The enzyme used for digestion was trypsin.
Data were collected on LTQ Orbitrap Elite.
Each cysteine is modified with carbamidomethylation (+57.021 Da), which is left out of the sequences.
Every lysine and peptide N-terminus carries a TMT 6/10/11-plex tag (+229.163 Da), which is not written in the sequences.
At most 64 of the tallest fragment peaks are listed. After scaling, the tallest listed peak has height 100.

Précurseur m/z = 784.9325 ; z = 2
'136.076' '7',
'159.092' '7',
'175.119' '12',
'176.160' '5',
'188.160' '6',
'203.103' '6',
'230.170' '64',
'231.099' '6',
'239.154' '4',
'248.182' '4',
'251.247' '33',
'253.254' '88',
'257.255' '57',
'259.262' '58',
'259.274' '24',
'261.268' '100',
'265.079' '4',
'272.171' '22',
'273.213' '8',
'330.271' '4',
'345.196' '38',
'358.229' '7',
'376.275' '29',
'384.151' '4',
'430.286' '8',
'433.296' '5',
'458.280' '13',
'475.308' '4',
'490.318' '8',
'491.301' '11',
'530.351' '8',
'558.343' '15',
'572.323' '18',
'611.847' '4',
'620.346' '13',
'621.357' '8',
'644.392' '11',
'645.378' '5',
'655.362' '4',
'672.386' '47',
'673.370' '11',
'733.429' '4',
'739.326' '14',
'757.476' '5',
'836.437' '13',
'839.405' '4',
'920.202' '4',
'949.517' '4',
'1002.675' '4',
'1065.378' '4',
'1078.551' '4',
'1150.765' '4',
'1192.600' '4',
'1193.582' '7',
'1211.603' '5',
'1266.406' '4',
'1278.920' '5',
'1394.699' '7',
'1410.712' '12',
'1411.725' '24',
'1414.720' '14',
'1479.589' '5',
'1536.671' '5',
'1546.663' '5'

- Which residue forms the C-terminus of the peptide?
  Lysine, K.

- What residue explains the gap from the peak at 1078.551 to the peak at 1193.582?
  Observed 115.031, residue mass 115.027, matched to aspartate (D).

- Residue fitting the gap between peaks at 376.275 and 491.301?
  A residue mass of 115.027, that of aspartate (D), matches the observed gap of 115.026.

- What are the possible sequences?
  DINTYLEDK
Confidence in the match: near certain, 99%

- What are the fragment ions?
  230.170: cleaved tag
345.196: b1+
376.275: y1+
572.323: b3+
620.346: y3+
458.280: b2+
836.437: b5+
491.301: y2+
673.370: b4+
430.286: a2+
1193.582: b8+
136.076: immonium Y
645.378: a4+
949.517: b6+
1078.551: b7+
733.429: y4+
655.362: b4-H2O+